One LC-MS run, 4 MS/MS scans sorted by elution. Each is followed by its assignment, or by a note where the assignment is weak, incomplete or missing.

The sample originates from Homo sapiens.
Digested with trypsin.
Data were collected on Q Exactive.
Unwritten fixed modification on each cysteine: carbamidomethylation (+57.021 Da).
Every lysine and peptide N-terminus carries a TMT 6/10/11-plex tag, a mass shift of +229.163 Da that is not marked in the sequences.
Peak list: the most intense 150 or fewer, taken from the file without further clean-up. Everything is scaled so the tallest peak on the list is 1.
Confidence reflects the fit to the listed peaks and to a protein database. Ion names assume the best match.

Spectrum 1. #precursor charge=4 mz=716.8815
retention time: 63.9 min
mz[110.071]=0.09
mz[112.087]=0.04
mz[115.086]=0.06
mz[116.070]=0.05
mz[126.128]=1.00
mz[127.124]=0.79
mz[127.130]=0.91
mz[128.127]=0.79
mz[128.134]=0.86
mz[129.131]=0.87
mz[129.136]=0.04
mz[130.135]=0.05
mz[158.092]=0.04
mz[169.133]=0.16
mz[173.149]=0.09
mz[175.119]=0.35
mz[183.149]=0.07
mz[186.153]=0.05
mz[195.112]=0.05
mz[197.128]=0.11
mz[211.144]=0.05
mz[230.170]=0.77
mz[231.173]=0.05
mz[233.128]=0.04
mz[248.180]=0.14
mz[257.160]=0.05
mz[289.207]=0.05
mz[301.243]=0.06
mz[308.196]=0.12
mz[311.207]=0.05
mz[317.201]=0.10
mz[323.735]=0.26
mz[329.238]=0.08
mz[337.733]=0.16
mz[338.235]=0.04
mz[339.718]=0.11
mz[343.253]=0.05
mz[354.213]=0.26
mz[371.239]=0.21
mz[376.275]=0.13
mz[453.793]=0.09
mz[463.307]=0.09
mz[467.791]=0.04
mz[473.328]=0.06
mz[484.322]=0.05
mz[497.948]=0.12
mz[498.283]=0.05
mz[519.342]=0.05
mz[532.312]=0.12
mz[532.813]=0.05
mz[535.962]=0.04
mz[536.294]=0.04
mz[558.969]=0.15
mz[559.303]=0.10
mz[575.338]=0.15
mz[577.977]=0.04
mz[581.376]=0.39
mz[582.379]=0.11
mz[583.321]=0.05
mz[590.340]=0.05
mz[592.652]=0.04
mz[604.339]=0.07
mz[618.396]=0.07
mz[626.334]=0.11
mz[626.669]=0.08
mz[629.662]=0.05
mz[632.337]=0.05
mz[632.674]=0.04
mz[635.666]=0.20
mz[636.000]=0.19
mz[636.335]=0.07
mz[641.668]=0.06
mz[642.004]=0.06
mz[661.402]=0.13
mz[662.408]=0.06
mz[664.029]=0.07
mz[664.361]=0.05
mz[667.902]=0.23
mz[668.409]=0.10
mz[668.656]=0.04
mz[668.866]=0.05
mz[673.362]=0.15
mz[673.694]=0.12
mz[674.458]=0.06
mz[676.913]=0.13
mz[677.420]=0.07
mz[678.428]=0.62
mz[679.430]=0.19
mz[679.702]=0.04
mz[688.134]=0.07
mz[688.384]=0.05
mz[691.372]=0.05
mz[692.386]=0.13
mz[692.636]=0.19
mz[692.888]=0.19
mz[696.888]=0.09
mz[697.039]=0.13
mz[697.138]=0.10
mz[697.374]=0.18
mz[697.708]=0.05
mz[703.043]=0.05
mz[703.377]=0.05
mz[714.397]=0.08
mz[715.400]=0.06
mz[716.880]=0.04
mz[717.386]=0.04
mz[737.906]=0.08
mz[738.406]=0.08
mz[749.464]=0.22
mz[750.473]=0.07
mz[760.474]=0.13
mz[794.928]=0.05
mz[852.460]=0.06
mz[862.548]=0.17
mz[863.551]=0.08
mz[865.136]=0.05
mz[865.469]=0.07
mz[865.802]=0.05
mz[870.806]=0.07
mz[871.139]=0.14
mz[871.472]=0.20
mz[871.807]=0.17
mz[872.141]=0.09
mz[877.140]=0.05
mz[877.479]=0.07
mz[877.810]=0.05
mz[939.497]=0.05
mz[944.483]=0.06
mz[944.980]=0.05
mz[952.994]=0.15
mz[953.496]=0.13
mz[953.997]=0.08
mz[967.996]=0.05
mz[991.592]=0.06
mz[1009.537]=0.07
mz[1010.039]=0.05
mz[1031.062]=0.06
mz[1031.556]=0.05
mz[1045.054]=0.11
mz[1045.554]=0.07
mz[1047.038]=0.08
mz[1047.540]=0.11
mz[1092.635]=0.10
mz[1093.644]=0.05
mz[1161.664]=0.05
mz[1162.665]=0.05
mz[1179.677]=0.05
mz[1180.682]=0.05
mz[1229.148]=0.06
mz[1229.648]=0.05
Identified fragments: reporter ion = 126.128, reporter ion = 127.130, reporter ion = 129.131, reporter ion = 128.134, reporter ion = 128.127, reporter ion = 127.124, cleaved tag = 230.170, y6 = 678.428, y5 = 581.376, y1 = 175.119, y3-NH3 = 354.213, y7 = 749.464, y3 = 371.239, precursor-H3PO4⁴⁺ iso1 = 692.636, precursor-H3PO4⁴⁺ iso2 = 692.888, y6 iso1 = 679.430, y8 = 862.548, b2²⁺ = 337.733, b13-H3PO4²⁺ = 952.994, y6-NH3 = 661.402, precursor-H3PO4⁴⁺ = 692.386, b13-H3PO4²⁺ iso1 = 953.496, internal-PPL = 308.196, b5²⁺ = 532.312, b9³⁺ = 497.948, y5 iso1 = 582.379, y19-H3PO4²⁺ iso1 = 1047.540, y6²⁺ = 339.718, b15-H3PO4²⁺ = 1045.054, y10 = 1092.635, b1 = 317.201, y19-H3PO4²⁺ = 1047.038, b9-NH3²⁺ = 737.906, y8 iso1 = 863.551, b9-NH3²⁺ iso1 = 738.406, b13-H3PO4²⁺ iso2 = 953.997, b7²⁺ = 604.339, b15-H3PO4²⁺ iso1 = 1045.554, y7 iso1 = 750.473, b14-H3PO4²⁺ = 1009.537, y16-H3PO4²⁺ = 852.460, y9 = 991.592, b2 = 674.458, y6-NH3 iso1 = 662.408, y2-NH3 = 257.160, b14-H3PO4²⁺ iso1 = 1010.039, b10-NH3²⁺ = 794.928, b9³⁺ iso1 = 498.283, cleaved tag iso1 = 231.173, a1 = 289.207, y10 iso1 = 1093.644, b5²⁺ iso1 = 532.813, y4 = 484.322, y11-H3PO4 iso1 = 1162.665, y11-H3PO4 = 1161.664, reporter ion = 130.135, y1-NH3 = 158.092, reporter ion = 129.136, precursor⁴⁺ = 716.880, imm(R-NH3) = 112.087, b2²⁺ iso1 = 338.235, b4²⁺ = 467.791, b10³⁺ iso1 = 536.294, b10³⁺ = 535.962
Leading candidate: SKPYEGSQRNS[Phospho]TELAPPLPVR (favoured, 80%); or SKPYEGS[Phospho]QRNSTELAPPLPVR (outside chance, 15%); or SKPYEGSQRNST[Phospho]ELAPPLPVR (outside chance, 5%)

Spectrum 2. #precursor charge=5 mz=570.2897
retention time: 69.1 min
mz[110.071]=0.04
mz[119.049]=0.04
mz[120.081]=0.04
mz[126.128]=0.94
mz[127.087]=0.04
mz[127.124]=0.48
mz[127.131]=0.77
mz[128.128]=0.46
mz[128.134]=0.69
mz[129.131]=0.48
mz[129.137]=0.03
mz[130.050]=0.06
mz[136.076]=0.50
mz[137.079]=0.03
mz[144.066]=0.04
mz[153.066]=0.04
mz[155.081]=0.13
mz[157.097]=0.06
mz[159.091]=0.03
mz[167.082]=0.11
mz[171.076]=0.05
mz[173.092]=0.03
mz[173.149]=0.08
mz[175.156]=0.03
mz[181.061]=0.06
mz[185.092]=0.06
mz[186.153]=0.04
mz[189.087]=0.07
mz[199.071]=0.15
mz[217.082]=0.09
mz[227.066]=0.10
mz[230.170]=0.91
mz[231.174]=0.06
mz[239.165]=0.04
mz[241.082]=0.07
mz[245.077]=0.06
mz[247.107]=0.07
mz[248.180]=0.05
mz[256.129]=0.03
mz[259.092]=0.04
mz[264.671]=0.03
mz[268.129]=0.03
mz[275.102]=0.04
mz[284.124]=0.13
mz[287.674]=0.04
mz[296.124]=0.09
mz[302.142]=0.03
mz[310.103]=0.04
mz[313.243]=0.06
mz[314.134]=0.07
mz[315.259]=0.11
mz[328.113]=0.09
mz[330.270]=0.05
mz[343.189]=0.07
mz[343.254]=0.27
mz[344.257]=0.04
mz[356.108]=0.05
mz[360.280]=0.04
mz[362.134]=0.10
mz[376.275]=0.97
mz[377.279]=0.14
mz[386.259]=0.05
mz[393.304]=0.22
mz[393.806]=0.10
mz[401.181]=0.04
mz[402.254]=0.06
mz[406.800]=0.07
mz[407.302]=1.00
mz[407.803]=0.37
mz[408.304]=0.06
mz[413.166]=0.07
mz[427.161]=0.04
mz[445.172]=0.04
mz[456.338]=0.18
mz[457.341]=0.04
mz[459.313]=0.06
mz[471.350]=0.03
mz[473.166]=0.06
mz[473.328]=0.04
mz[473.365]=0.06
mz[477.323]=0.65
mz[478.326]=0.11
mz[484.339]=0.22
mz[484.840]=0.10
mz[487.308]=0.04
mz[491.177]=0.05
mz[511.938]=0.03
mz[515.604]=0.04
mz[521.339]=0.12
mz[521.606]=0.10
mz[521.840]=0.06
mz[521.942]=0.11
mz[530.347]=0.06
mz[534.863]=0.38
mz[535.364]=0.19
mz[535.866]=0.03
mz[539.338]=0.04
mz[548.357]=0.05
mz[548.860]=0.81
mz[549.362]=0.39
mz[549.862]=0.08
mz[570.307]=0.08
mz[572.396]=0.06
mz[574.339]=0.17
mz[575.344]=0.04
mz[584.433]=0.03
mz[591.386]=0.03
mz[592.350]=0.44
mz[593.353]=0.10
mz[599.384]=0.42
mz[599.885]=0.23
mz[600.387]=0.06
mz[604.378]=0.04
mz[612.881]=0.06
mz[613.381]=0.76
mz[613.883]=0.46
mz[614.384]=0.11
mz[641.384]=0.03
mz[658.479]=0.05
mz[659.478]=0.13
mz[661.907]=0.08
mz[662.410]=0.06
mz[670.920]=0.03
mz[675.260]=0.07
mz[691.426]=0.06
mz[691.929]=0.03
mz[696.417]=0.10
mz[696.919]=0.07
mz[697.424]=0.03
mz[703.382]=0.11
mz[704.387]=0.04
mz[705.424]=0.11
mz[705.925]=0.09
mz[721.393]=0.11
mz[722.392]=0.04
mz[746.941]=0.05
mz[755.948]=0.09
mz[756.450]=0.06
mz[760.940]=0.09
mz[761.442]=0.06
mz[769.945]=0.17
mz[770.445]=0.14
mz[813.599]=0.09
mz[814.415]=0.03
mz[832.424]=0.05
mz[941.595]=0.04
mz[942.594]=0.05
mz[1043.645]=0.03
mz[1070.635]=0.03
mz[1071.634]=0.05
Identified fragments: b3²⁺ = 407.302, y1 = 376.275, reporter ion = 126.128, cleaved tag = 230.170, b6²⁺ = 548.860, reporter ion = 127.131, b7²⁺ = 613.381, reporter ion = 128.134, y2 = 477.323, imm(Y) = 136.076, reporter ion = 127.124, reporter ion = 129.131, b7²⁺ iso1 = 613.883, reporter ion = 128.128, y3 = 592.350, b6²⁺ iso1 = 549.362, b3²⁺ iso1 = 407.803, b1 = 343.254, b5²⁺ = 484.339, b2 = 456.338, y3-H2O = 574.339, b10²⁺ = 769.945, internal-SE-H2O = 199.071, b10²⁺ iso1 = 770.445, y1 iso1 = 377.279, internal-PG = 155.081, internal-PGE = 284.124, y2 iso1 = 478.326, y4-H2O = 703.382, b7²⁺ iso2 = 614.384, y4 = 721.393, internal-PS-H2O = 167.082, b9²⁺ = 705.424, a1 = 315.259, internal-DE-H2O = 227.066, b9-H2O²⁺ = 696.417, y3 iso1 = 593.353, b5²⁺ iso1 = 484.840, b10-H2O²⁺ = 760.940, internal-SE = 217.082, b3 = 813.599, b9²⁺ iso1 = 705.925, internal-EPS-H2O = 296.124, b8²⁺ = 661.907, b6²⁺ iso2 = 549.862, internal-SE-CO = 189.087, b9-H2O²⁺ iso1 = 696.919, internal-PGEE = 413.166, internal-EPS = 314.134, internal-EE-H2O = 241.082, b10-H2O²⁺ iso1 = 761.442, internal-DE = 245.077, b3²⁺ iso2 = 408.304, internal-PS = 185.092, b8²⁺ iso1 = 662.410, y2-H2O = 459.313, cleaved tag iso1 = 231.174, internal-PS-CO = 157.097, y5-H2O = 832.424, internal-EE = 259.092, b2 iso1 = 457.341, b7-H2O²⁺ = 604.378, internal-PG-CO = 127.087, y3-H2O²⁺ = 287.674, b1 iso1 = 344.257, y3-H2O iso1 = 575.344, y4-H2O iso1 = 704.387, y4 iso1 = 722.392, y2²⁺ = 239.165, b9-H2O²⁺ iso2 = 697.424, imm(Y) iso1 = 137.079, reporter ion = 129.137, internal-LK = 471.350, internal-KPGE = 641.384
Leading candidate: LLKPGEEPSEY[Phospho]TDEEDTK (uncertain, 55%); or LLKPGEEPSEYT[Phospho]DEEDTK (outside chance, 30%); or LLKPGEEPS[Phospho]EYTDEEDTK (outside chance, 10%)

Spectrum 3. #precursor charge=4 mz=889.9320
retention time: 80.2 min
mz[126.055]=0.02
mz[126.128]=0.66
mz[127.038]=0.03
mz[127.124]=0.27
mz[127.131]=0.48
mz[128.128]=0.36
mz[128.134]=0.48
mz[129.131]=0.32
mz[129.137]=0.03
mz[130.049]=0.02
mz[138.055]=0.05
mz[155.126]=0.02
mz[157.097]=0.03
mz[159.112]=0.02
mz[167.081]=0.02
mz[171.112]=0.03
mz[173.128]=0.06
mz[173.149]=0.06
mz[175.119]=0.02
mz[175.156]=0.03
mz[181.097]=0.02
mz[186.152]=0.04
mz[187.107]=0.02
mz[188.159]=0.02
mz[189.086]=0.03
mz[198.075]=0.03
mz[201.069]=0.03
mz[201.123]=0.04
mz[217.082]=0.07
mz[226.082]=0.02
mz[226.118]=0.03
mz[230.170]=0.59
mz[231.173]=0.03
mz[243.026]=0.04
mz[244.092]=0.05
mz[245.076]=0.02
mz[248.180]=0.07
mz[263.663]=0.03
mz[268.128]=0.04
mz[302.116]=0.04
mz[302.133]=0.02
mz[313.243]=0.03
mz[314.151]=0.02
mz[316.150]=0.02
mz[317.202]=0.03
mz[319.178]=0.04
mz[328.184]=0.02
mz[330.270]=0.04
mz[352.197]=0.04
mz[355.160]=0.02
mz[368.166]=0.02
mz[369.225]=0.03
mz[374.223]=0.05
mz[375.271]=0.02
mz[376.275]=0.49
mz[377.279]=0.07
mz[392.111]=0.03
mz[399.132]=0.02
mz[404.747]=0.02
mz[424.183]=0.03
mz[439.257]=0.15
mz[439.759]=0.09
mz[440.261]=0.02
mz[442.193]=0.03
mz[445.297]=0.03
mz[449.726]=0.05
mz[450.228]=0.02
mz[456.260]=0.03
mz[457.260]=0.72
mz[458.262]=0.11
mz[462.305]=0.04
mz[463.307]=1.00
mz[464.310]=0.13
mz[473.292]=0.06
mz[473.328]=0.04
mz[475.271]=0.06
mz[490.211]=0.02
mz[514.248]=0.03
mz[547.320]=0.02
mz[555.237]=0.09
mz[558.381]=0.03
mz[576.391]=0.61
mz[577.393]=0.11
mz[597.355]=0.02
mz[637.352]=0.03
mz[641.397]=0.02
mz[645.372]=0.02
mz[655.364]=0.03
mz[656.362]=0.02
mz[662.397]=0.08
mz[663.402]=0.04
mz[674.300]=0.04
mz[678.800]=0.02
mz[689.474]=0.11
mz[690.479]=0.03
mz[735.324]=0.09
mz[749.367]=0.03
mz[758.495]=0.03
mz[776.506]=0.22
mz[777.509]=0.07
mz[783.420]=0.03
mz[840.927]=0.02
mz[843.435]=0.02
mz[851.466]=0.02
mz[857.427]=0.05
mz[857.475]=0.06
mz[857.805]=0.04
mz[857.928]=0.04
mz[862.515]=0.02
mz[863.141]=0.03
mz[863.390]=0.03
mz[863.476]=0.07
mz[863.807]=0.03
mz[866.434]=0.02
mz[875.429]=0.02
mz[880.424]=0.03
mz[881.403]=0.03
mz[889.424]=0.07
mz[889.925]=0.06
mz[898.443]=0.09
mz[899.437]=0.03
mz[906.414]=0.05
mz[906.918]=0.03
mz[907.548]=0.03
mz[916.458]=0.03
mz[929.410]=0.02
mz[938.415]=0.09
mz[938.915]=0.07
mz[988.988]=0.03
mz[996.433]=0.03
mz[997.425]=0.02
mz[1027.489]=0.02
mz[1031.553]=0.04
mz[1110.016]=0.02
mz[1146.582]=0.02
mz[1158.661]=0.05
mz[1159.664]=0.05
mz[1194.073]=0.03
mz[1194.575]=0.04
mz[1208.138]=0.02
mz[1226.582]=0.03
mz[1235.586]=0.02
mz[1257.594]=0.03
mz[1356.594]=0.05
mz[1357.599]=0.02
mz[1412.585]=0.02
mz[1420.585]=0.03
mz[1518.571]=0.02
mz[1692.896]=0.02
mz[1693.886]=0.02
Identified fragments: y2 = 463.307, b3-H3PO4 = 457.260, reporter ion = 126.128, y3 = 576.391, cleaved tag = 230.170, y1 = 376.275, reporter ion = 127.131, reporter ion = 128.134, reporter ion = 128.128, reporter ion = 129.131, reporter ion = 127.124, y5 = 776.506, y2 iso1 = 464.310, y3 iso1 = 577.393, y4 = 689.474, b3-H3PO4 iso1 = 458.262, b12²⁺ = 938.415, b3 = 555.237, b5-H2O = 735.324, b7-H3PO4 = 898.443, y5 iso1 = 777.509, y1 iso1 = 377.279, internal-DT = 217.082, b12²⁺ iso1 = 938.915, internal-SL-CO = 173.128, internal-DK = 473.292, precursor⁴⁺ = 889.925, b2 = 374.223, internal-QD = 244.092, internal-SL = 201.123, b6 = 881.403, internal-TS = 189.086, internal-DEM[Oxidation] = 392.111, reporter ion = 129.137, y3-H2O = 558.381, b1 = 317.202, y6 = 907.548, y4 iso1 = 690.479, b6-H3PO4 = 783.420, y5-H2O = 758.495, internal-PTQD = 442.193, y2-H2O = 445.297, y10²⁺ = 655.364, b6-H2O = 863.390, b11-H3PO4 = 1420.585, cleaved tag iso1 = 231.173, b11 = 1518.571, internal-SV-CO = 159.112, internal-SV = 187.107, internal-SVD = 302.133, b12-H2O²⁺ = 929.410, internal-DE = 245.076, internal-VDT = 316.150, b8-H3PO4 = 1027.489
Leading candidate: SGT[Phospho]PTQDEM[Oxidation]MDKPTSSSVDTMSLLSK (uncertain, 55%); or SGT[Phospho]PTQDEMM[Oxidation]DKPTSSSVDTMSLLSK (uncertain, 40%)

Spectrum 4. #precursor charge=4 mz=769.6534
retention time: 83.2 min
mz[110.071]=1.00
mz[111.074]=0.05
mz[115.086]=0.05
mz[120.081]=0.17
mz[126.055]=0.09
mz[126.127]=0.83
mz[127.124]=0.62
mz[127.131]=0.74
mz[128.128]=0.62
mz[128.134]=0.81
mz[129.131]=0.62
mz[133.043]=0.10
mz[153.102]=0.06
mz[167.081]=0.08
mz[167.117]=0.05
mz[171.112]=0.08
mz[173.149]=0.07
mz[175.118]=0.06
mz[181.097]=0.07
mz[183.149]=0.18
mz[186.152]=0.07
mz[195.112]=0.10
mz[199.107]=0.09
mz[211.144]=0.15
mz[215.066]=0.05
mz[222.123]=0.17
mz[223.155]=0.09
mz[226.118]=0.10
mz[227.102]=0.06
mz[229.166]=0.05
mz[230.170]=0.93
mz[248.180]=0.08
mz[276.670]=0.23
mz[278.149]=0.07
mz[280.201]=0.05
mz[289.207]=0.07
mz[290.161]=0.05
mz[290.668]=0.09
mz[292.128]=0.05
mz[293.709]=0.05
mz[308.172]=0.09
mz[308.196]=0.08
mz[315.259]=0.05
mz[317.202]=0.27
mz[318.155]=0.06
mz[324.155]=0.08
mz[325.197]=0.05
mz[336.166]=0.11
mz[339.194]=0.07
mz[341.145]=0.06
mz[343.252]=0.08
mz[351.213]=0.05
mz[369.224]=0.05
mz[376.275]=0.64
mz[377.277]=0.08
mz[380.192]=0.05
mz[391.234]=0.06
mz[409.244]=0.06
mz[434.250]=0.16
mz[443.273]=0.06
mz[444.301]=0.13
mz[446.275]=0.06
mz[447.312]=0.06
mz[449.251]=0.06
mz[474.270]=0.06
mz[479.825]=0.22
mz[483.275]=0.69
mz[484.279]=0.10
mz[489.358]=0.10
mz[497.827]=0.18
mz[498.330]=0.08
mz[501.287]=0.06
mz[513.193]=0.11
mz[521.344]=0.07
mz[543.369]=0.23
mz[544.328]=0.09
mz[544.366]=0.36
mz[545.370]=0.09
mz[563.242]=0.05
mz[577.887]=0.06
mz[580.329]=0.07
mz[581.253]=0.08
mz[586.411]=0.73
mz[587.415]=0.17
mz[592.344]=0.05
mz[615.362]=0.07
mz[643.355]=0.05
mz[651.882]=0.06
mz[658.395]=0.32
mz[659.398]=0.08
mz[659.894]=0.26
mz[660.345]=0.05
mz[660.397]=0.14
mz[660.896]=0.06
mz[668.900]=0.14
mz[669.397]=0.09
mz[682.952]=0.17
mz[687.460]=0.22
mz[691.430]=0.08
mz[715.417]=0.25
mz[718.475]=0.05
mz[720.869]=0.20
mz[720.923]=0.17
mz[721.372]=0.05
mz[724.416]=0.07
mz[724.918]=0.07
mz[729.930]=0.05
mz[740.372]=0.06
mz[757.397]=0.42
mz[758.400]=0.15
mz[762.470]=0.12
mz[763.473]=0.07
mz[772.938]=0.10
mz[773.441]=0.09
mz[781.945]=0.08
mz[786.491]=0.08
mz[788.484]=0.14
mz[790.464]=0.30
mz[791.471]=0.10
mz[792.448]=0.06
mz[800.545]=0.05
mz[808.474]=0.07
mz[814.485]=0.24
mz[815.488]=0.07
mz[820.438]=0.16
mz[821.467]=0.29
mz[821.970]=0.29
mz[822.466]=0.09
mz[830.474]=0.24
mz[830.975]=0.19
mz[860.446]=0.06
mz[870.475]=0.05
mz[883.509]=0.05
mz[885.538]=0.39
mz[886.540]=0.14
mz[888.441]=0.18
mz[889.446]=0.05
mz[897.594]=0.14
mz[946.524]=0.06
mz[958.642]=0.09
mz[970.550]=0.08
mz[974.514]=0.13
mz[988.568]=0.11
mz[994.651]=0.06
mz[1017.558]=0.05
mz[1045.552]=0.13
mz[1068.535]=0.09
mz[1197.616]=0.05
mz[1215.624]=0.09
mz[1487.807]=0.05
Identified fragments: imm(H) = 110.071, cleaved tag = 230.170, reporter ion = 126.127, reporter ion = 128.134, reporter ion = 127.131, b3-H3PO4 = 483.275, y1 = 376.275, reporter ion = 129.131, reporter ion = 127.124, reporter ion = 128.128, y6 = 885.538, y3 = 544.366, b6-H3PO4 = 790.464, y13-H3PO4²⁺ = 821.467, y13-H3PO4²⁺ iso1 = 821.970, b1 = 317.202, y10-H3PO4²⁺ = 659.894, b6 = 888.441, imm(F) = 120.081, y10-H3PO4²⁺ iso1 = 660.397, y6 iso1 = 886.540, y5 = 788.484, internal-PTH = 336.166, b8-H3PO4 = 988.568, b6-H3PO4 iso1 = 791.471, y12-H3PO4²⁺ = 772.938, b3-H3PO4 iso1 = 484.279, y13-H3PO4²⁺ iso2 = 822.466, b8-H2O = 1068.535, y3 iso1 = 545.370, y12-H3PO4²⁺ iso1 = 773.441, internal-PPE = 324.155, internal-PPL = 308.196, b3 = 581.253, y4 = 691.430, y1 iso1 = 377.277, y11-H3PO4²⁺ iso1 = 724.918, a1 = 289.207, y11-H3PO4²⁺ = 724.416, b4-H3PO4 = 580.329, internal-PTH-H2O = 318.155, y2 = 447.312, a6 = 860.446, y6²⁺ = 443.273, internal-LPTH = 449.251, internal-PLPT = 409.244, y10-H3PO4²⁺ iso2 = 660.896, internal-PPLPTH = 643.355, imm(H) iso1 = 111.074, b3-H2O = 563.242, b6 iso1 = 889.446, internal-PPR = 351.213
Leading candidate: SPS[Phospho]PPLPTHIPPEPPRT[Phospho]PPFPAK (probable, 85%); or SPS[Phospho]PPLPT[Phospho]HIPPEPPRTPPFPAK (outside chance, 15%)